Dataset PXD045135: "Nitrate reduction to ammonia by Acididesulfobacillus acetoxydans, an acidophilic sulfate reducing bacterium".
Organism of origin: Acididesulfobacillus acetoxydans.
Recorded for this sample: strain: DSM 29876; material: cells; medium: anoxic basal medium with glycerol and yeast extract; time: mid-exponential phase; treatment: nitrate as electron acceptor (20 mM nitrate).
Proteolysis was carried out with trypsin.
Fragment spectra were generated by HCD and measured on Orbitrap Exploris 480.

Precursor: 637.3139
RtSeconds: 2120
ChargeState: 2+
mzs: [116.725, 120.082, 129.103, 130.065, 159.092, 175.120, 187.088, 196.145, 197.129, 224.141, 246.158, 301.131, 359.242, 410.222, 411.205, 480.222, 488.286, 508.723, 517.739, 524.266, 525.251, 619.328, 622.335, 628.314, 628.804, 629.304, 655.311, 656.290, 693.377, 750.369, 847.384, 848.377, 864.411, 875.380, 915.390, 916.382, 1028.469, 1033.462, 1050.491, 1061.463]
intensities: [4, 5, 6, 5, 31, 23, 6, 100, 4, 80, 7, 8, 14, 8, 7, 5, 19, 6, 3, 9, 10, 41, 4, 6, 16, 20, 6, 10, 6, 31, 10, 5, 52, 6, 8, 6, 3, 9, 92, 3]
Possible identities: not identified